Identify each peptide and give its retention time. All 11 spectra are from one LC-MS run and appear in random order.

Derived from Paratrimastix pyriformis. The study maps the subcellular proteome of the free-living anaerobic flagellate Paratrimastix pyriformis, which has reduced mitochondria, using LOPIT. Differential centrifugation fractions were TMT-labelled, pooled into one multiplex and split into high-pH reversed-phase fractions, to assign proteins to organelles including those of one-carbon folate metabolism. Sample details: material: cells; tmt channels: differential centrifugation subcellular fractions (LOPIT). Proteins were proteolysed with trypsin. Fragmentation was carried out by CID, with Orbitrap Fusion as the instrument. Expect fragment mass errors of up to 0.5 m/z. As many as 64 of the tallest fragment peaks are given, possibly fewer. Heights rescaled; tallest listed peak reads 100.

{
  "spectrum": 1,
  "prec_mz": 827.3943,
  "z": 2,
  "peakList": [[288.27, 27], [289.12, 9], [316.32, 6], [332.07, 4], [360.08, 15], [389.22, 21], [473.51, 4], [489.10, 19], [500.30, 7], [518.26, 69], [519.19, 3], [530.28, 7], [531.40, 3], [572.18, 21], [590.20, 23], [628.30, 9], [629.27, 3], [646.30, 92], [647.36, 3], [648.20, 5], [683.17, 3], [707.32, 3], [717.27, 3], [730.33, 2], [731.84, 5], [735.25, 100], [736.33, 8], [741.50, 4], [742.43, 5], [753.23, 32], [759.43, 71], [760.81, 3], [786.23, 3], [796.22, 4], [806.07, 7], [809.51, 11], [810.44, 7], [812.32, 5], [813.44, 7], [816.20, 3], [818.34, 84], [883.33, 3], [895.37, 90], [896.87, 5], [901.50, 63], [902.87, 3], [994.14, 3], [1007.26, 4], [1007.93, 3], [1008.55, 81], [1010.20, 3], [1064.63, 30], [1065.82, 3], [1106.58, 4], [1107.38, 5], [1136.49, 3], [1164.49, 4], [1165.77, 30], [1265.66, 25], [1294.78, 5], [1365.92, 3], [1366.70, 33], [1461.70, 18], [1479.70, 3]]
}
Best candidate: (+42.01)-MDAETYAALQETLR
Posterior probability: 99%
Could also be: none
Marked peaks:
y2: 288.27
b2: 289.12
a3: 332.07
b3: 360.08
y3: 389.22
b4: 489.10
y4-H2O: 500.30
y4: 518.26
y4 isotope: 519.19
b5-H2O: 572.18
b5: 590.20
y5-H2O: 628.30
y5: 646.30
y5 isotope: 647.36
b6-H2O: 735.25
b6-H2O isotope: 736.33
y6-NH3: 742.43
b6: 753.23
y6: 759.43
y7-NH3: 813.44
precursor-H2O++: 818.34
b8: 895.37
y8: 901.50
b9: 1008.55
y9: 1064.63
y9 isotope: 1065.82
b10: 1136.49
y10: 1165.77
b11: 1265.66
y11: 1294.78
b12: 1366.70
b13-H2O: 1461.70
b13: 1479.70
tR = 147.2 min

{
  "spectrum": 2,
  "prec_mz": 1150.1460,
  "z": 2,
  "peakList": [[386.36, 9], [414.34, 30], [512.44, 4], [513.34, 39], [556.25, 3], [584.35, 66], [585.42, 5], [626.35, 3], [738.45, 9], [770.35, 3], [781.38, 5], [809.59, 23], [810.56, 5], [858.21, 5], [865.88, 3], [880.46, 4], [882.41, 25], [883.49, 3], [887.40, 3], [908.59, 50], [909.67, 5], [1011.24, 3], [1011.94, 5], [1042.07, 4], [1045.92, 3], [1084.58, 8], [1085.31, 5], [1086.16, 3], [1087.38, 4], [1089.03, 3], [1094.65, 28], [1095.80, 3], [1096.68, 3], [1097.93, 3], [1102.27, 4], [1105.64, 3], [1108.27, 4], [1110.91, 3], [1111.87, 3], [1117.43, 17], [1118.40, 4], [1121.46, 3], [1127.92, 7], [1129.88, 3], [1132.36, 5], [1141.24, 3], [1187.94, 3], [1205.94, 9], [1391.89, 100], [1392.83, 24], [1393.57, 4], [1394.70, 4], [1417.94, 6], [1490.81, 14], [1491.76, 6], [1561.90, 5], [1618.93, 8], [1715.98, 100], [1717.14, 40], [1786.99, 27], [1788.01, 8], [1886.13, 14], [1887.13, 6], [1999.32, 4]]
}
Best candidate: (+229.16)-AIVAPGAVPSLPDLSYTATAR
Posterior probability: 99%
Could also be: none
Marked peaks:
a2: 386.36
b2: 414.34
b3: 513.34
b4: 584.35
b4 isotope: 585.42
b6: 738.45
b7: 809.59
b7 isotope: 810.56
y8: 882.41
y8 isotope: 883.49
b8: 908.59
b8 isotope: 909.67
y10: 1094.65
y10 isotope: 1095.80
precursor-H2O++: 1141.24
b11-H2O: 1187.94
b11: 1205.94
y13: 1391.89
y13 isotope: 1392.83
b13: 1417.94
y14: 1490.81
y14 isotope: 1491.76
y15: 1561.90
y16: 1618.93
y17: 1715.98
y17 isotope: 1717.14
y18: 1786.99
y18 isotope: 1788.01
y19: 1886.13
y19 isotope: 1887.13
y20: 1999.32
tR = 136.1 min

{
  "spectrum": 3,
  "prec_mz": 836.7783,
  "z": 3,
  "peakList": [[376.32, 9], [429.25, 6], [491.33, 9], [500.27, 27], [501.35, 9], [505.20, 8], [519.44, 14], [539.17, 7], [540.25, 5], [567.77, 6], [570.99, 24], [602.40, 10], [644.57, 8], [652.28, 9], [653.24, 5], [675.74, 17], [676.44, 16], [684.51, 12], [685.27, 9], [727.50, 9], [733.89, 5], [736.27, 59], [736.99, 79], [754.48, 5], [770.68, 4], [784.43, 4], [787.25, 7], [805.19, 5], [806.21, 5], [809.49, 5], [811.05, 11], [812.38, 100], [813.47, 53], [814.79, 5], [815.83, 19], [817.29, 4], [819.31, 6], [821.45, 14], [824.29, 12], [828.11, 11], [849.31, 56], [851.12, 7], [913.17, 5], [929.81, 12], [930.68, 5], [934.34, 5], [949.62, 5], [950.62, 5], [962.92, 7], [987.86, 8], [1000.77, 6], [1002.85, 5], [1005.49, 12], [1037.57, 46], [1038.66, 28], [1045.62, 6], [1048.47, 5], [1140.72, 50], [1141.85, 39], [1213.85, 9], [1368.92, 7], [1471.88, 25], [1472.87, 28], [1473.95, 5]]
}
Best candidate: (+229.16)-GAAAPSQPQPSFPLDYFEK(+229.16)
Posterior probability: 99%
Could also be: none
Marked peaks:
y1: 376.32
b3: 429.25
b4: 500.27
b4 isotope: 501.35
y2: 505.20
b9++: 519.44
y7++: 570.99
b11-H2O++: 602.40
y8++: 644.57
y3: 652.28
y3 isotope: 653.24
b6: 684.51
y10-H2O++: 727.50
y10++: 736.27
b7: 812.38
b7 isotope: 813.47
y12++: 849.31
y13++: 913.17
b17++: 1002.85
y15++: 1005.49
b9: 1037.57
b9 isotope: 1038.66
y7: 1140.72
y7 isotope: 1141.85
b12: 1368.92
y10: 1471.88
y10 isotope: 1472.87
tR = 132.1 min

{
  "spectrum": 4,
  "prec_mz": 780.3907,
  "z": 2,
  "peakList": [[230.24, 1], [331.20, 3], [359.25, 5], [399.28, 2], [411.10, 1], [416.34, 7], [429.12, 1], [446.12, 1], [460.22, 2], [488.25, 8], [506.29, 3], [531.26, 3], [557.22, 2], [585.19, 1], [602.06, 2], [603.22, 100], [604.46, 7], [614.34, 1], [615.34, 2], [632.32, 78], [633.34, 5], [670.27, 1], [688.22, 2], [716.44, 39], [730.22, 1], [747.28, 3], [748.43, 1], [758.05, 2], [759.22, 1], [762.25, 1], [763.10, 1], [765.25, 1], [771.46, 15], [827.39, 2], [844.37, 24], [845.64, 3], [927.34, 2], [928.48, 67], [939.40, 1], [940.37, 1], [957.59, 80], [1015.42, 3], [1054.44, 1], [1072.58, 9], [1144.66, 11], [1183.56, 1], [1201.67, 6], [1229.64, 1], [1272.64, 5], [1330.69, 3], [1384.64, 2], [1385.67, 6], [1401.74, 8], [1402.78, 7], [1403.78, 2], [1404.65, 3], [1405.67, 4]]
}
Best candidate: (+229.16)-EEDIPDSEQLR
Posterior probability: 99%
Could also be: none
Marked peaks:
a1: 331.20
b1: 359.25
y3: 416.34
a2: 460.22
b2: 488.25
b3: 603.22
y5: 632.32
y5 isotope: 633.34
b4: 716.44
y6: 747.28
y6 isotope: 748.43
precursor-H2O++: 771.46
y7-NH3: 827.39
y7: 844.37
b6: 928.48
y8: 957.59
b7: 1015.42
y9: 1072.58
b8: 1144.66
y10: 1201.67
b9: 1272.64
b10: 1385.67
tR = 74.9 min

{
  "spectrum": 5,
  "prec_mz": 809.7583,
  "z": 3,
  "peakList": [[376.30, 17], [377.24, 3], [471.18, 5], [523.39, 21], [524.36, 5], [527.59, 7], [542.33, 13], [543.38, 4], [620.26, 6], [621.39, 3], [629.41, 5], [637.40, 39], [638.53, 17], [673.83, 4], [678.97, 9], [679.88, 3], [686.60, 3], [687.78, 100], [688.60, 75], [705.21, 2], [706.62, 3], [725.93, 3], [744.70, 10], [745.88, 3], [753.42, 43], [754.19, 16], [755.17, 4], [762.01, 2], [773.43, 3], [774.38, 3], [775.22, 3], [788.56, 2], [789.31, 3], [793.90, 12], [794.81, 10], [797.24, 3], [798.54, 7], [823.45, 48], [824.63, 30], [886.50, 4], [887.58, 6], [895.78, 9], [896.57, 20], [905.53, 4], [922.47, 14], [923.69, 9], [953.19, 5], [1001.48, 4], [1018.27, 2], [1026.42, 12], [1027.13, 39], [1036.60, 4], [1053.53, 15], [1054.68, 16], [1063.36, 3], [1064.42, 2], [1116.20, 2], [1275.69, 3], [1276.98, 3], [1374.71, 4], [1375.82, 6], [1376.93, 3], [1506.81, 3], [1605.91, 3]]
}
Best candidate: (+229.16)-QIASGSLDC(+57.02)NVMVWNFK(+229.16)
Posterior probability: 99%
Could also be: none
Marked peaks:
y1: 376.30
y1 isotope: 377.24
b2: 471.18
y2: 523.39
b3: 542.33
b3 isotope: 543.38
y3-NH3: 620.26
y3-NH3 isotope: 621.39
b4: 629.41
y3: 637.40
b11-H2O++: 678.97
b11++: 687.78
b12++: 753.42
b6: 773.43
b13-H2O++: 793.90
y4: 823.45
y4 isotope: 824.63
b7: 886.50
b14++: 895.78
y5-NH3: 905.53
y5: 922.47
b15++: 953.19
b8: 1001.48
b16++ or y16-H2O++: 1026.42
y6-NH3: 1036.60
y6: 1053.53
b10: 1275.69
b11: 1374.71
tR = 137.0 min

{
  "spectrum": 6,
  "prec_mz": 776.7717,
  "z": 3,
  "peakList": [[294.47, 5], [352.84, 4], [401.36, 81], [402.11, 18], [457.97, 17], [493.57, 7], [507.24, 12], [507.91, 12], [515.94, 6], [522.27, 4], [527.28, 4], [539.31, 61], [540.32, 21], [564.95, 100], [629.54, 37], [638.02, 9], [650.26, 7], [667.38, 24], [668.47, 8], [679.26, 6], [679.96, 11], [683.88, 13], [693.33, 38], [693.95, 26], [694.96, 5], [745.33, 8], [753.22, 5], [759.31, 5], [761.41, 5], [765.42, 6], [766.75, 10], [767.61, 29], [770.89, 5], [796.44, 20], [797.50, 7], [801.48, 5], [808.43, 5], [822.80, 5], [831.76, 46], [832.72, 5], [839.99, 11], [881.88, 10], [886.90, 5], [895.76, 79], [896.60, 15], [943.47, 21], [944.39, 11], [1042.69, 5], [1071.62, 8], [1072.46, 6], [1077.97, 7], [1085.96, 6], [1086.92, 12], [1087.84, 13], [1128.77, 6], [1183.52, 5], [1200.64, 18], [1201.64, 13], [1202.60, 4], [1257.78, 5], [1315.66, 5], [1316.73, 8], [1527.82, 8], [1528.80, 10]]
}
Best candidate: (+229.16)-K(+229.16)VDLVDEQFEQPPVAR
Posterior probability: 99%
Could also be: none
Marked peaks:
b3++: 401.36
b4++: 457.97
b5++: 507.24
y5-NH3: 522.27
y9-H2O++: 527.28
y5: 539.31
y5 isotope: 540.32
b6++: 564.95
b7++: 629.54
y6: 667.38
b8++: 693.33
b9++: 766.75
precursor-H2O+++: 770.89
y7: 796.44
y7 isotope: 797.50
b3: 801.48
b10++: 831.76
b11++: 895.76
y8: 943.47
y8 isotope: 944.39
y9: 1071.62
y9 isotope: 1072.46
b6: 1128.77
y10-NH3: 1183.52
y10: 1200.64
y10 isotope: 1201.64
b7: 1257.78
y11: 1315.66
y13: 1527.82
tR = 99.2 min

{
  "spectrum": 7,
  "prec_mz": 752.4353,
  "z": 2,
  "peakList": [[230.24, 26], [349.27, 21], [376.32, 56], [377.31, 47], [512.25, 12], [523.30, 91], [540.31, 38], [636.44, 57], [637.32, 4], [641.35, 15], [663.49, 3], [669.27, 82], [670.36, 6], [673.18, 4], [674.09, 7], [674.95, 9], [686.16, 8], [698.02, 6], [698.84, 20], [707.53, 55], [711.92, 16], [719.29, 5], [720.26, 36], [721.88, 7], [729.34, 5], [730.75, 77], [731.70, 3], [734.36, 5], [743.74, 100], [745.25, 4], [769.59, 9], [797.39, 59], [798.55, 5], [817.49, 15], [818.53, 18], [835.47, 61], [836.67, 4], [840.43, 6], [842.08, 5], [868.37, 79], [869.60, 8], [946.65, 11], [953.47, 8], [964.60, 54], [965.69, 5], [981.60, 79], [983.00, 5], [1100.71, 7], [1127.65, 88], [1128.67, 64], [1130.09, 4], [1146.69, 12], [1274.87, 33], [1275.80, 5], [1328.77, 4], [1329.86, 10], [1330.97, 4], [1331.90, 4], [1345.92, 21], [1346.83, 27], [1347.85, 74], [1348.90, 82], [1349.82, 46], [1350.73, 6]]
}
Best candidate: (+229.16)-FYEQALFK(+229.16)
Posterior probability: 99%
Could also be: none
Marked peaks:
a1: 349.27
y1: 376.32
a2: 512.25
y2: 523.30
b2: 540.31
y3: 636.44
y3 isotope: 637.32
a3: 641.35
b3: 669.27
b3 isotope: 670.36
y4: 707.53
precursor-H2O++: 743.74
b4: 797.39
b4 isotope: 798.55
y5-H2O: 817.49
y5-NH3: 818.53
y5: 835.47
a5: 840.43
b5: 868.37
y6-H2O: 946.65
a6: 953.47
y6: 964.60
y6 isotope: 965.69
b6: 981.60
a7: 1100.71
y7: 1127.65
tR = 115.9 min

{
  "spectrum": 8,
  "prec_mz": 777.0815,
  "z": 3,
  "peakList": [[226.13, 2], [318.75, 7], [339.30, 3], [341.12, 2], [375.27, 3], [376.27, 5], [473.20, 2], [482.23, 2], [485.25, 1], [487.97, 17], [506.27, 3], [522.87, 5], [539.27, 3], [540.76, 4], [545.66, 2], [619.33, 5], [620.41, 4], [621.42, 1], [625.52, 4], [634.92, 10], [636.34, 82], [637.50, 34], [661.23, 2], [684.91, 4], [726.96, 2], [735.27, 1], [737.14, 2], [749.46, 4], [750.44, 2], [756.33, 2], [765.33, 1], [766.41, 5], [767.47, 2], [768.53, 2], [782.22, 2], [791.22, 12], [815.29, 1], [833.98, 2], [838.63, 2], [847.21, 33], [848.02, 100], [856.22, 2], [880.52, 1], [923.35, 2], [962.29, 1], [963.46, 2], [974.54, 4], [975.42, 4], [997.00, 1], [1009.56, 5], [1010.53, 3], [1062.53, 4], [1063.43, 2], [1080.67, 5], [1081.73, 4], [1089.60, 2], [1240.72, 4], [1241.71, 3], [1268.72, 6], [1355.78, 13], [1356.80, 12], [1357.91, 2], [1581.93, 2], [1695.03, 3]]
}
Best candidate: (+229.16)-YLLFGGEAC(+57.02)DPQLPYK(+229.16)
Posterior probability: 99%
Could also be: none
Marked peaks:
y3++: 318.75
y4++: 375.27
y1: 376.27
y6++: 487.97
b2: 506.27
y2: 539.27
b8++: 540.76
y8++: 625.52
y3: 636.34
y3 isotope: 637.50
b11++: 726.96
y4: 749.46
y4 isotope: 750.44
b4: 766.41
b4 isotope: 767.47
b12++: 791.22
b13-H2O++: 838.63
b13++: 847.21
b6: 880.52
y6: 974.54
b7: 1009.56
b7 isotope: 1010.53
b8-H2O: 1062.53
b8-H2O isotope: 1063.43
b8: 1080.67
b8 isotope: 1081.73
y7: 1089.60
b9: 1240.72
b9 isotope: 1241.71
b10: 1355.78
b10 isotope: 1356.80
tR = 138.6 min

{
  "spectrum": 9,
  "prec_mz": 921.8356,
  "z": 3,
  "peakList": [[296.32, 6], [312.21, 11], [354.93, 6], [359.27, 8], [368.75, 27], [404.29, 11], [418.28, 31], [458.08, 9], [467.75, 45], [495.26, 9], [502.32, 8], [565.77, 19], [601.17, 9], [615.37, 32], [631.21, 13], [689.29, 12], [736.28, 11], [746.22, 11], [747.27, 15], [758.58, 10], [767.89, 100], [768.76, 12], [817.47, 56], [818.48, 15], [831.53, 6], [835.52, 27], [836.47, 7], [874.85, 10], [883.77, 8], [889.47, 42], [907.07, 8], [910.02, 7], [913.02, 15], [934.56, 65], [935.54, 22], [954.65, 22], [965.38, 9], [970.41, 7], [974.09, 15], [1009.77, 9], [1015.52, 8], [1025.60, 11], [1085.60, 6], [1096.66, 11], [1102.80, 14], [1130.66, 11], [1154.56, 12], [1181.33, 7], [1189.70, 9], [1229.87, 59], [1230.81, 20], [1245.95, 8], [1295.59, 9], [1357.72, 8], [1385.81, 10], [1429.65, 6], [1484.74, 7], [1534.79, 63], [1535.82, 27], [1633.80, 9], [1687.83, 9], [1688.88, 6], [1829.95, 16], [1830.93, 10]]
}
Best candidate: (+229.16)-GAHQLVVPVVPTM(+15.99)SSVVADEVEVR
Posterior probability: 99%
Could also be: none
Marked peaks:
b4++: 312.21
b5++: 368.75
b6++: 418.28
b7++: 467.75
b3: 495.26
y4: 502.32
b9++: 565.77
b10++: 615.37
y14++: 767.89
y7: 817.47
b14++: 831.53
b6: 835.52
b6 isotope: 836.47
b15++: 874.85
b7: 934.56
b7 isotope: 935.54
y18++ or b17-H2O++: 965.38
b17++: 974.09
b18++: 1009.77
y9: 1015.52
y10-NH3: 1085.60
y10 or a9: 1102.80
b9: 1130.66
b21++: 1181.33
y11: 1189.70
b10: 1229.87
b10 isotope: 1230.81
b22++: 1245.95
b23++: 1295.59
y14: 1534.79
y14 isotope: 1535.82
y15: 1633.80
y17: 1829.95
y17 isotope: 1830.93
tR = 110.3 min

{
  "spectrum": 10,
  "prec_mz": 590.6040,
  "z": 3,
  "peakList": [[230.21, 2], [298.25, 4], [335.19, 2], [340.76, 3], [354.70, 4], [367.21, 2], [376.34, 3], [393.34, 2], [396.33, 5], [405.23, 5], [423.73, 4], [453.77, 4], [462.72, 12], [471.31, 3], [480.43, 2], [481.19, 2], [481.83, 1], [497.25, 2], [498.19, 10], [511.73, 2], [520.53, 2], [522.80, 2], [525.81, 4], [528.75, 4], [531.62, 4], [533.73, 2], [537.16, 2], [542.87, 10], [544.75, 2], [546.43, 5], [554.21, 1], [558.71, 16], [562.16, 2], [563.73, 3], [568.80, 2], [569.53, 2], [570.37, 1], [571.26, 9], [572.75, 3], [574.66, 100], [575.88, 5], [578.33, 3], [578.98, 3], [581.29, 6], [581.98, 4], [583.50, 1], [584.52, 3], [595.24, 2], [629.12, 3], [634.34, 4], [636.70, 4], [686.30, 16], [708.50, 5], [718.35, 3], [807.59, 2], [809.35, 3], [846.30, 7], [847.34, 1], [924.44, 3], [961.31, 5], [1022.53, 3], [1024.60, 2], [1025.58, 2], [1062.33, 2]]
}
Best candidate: (+229.16)-HLDITDC(+57.02)GMYC(+57.02)R
Posterior probability: 99%
Could also be: none
Marked peaks:
b3++: 298.25
y2: 335.19
b4++: 354.70
b5++: 405.23
y6++: 423.73
b6++: 462.72
y3: 498.19
y8++: 531.62
b7++: 542.87
b8++: 571.26
y5: 686.30
b4: 708.50
b10++: 718.35
y6: 846.30
y6 isotope: 847.34
b6: 924.44
y7: 961.31
y8: 1062.33
tR = 77.8 min

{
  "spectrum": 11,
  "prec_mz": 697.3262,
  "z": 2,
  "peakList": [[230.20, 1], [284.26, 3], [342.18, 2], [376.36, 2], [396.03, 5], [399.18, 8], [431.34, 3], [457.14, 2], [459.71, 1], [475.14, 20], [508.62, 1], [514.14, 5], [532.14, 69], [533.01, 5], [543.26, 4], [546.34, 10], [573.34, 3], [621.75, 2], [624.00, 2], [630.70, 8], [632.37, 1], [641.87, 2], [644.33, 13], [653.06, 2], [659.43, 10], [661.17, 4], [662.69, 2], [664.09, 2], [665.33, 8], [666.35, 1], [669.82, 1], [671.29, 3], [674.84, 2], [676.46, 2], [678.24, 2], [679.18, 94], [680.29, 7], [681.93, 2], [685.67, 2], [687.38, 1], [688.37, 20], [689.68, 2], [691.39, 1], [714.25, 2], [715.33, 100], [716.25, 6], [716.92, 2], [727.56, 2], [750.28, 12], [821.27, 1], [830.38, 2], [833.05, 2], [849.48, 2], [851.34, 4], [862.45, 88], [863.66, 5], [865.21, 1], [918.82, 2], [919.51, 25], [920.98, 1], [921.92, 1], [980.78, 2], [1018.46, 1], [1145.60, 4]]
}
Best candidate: (+229.16)-ANQTAFGPEDD
Posterior probability: 99%
Could also be: none
Marked peaks:
y4-H2O: 457.14
y4: 475.14
y5-H2O: 514.14
y5: 532.14
y5 isotope: 533.01
b3: 543.26
b4: 644.33
y6-H2O: 661.17
y6: 679.18
y6 isotope: 680.29
precursor-H2O++: 688.37
b5: 715.33
b5 isotope: 716.25
y7: 750.28
y8: 851.34
b6: 862.45
b7: 919.51
b9: 1145.60
tR = 79.5 min